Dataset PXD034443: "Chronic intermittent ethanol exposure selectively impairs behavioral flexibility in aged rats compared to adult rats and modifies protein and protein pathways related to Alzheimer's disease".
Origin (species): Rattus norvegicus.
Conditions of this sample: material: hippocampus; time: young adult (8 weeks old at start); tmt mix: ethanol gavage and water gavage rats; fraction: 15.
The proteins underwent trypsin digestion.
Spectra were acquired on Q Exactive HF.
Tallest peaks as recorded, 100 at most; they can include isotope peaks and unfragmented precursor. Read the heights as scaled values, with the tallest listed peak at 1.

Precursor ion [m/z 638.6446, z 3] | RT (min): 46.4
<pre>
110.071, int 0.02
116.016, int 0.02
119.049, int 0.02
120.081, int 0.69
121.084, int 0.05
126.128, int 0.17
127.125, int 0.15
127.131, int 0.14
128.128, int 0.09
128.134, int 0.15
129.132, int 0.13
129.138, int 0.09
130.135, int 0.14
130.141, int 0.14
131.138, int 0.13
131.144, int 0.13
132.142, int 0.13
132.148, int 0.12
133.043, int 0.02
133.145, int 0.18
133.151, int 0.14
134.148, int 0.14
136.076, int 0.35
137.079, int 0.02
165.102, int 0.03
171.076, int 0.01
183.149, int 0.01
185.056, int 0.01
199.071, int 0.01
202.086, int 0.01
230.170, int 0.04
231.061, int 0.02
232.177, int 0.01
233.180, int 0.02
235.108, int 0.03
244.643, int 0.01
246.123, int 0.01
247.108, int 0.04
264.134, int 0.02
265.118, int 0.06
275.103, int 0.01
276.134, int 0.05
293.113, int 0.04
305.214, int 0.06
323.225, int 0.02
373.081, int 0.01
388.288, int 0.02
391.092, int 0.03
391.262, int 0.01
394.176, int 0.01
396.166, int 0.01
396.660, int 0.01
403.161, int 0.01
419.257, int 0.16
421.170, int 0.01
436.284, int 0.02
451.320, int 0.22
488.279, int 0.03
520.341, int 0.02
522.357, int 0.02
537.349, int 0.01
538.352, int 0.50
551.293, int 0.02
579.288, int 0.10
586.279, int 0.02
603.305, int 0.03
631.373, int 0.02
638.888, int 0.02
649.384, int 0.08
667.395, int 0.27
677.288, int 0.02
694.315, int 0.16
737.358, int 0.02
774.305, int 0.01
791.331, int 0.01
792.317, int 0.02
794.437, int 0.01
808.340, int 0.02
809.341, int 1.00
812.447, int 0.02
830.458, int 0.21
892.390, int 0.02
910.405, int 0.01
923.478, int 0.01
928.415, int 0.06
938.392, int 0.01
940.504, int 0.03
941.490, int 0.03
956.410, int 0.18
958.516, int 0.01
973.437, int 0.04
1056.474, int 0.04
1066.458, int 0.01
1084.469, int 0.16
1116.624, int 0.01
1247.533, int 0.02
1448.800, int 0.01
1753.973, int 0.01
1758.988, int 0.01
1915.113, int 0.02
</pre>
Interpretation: [TMTpro]-NC[Carbamidomethyl]N[Deamidated]DFQYESK[TMTpro] [99%]
Molecular formula: C70[13C]14H126N16[15N]4O28S
Cleavages seen: 9 of 9
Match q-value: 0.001
Protein match: 14-3-3 protein eta (Ywhah, P68511)
Taxon: Rattus norvegicus
Labelled peaks:
809.341,b4
120.081,imm. F
538.352,y2
136.076,imm. Y
667.395,y3
451.320,y1
830.458,y4
956.410,b5
133.145,reporter ion
126.128,reporter ion
419.257,b1
694.315,b3
1084.469,b6
128.134,reporter ion
127.125,reporter ion
133.151,reporter ion
130.135,reporter ion
127.131,reporter ion
134.148,reporter ion
130.141,reporter ion
131.144,reporter ion
129.132,reporter ion
132.142,reporter ion
131.138,reporter ion
132.148,reporter ion
579.288,b2
128.128,reporter ion
129.138,reporter ion
649.384,y3-H2O
928.415,a5
305.214,cleaved tag
265.118,int(YE-CO)
121.084,imm. F M+1
276.134,int(FQ)
293.113,int(YE)
1056.474,a6
941.490,y5-NH3
940.504,y5-H2O
391.092,int(C[Carbamidomethyl]N[Deamidated]D)
137.079,imm. Y M+1
551.293,a2
677.288,b3-NH3
1247.533,b7
792.317,b4-NH3
812.447,y4-H2O
133.043,imm. C(cam)
520.341,y2-H2O
231.061,int(N[Deamidated]D)
275.103,int(YE-H2O)
1066.458,b6-H2O
958.516,y5
791.331,b4-H2O
938.392,b5-H2O
403.161,int(QYE-H2O)
391.262,a1
421.170,int(QYE)